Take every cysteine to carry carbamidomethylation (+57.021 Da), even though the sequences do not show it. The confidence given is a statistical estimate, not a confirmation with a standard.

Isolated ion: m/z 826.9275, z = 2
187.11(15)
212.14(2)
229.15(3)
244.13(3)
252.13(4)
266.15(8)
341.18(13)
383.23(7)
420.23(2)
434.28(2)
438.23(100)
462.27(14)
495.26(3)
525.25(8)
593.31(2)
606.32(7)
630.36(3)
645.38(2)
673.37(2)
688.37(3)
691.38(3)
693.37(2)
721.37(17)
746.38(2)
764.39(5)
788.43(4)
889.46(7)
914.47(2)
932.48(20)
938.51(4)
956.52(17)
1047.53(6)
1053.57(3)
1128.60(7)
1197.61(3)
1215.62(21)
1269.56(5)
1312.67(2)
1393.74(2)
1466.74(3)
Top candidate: GAMPPAPVPAGTPAPPGPA 0.99
PTMs: none
Chemical formula: C75H117N19O21S
Calculated monoisotopic mass: 1651.8392 Da
Error: +0.7 ppm
Cleavages seen: 9 of 18
Order not shown by the fragments: G1-M3, P4-A6, P7-V8, P9-A10, G11-T12, P13-A14, P18-A19
Marked peaks: y5 (438.23), b14 (1215.62), y11 (932.48), b8 (721.37), y2 (187.11), PPAPV internal (462.27), y4 (341.18), PPA internal (266.15), b6 (525.25), b10 (889.46), y7 (606.32), y13 (1128.60), b12 (1047.53), y9 (764.39), PPG internal (252.13), b14-H2O (1197.61), b17 (1466.74), y3 (244.13), PAGTPA internal (495.26), b15 (1312.67), y16 (1393.74), y9-H2O (746.38), y11-H2O (914.47), PAPPG internal (420.23)

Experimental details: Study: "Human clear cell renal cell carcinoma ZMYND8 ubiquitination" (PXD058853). Sample origin: Homo sapiens. The sample: strain: HEK293T; material: cell lysate immunoprecipitate; genotype: overexpression of tagged ZMYND8, ubiquitin and SPOP. Cleaved with trypsin. Tandem mass spectra were obtained on LTQ Orbitrap Elite. These are deconvoluted peaks, so an ion of higher charge, the precursor included, can appear at its 1+ m/z.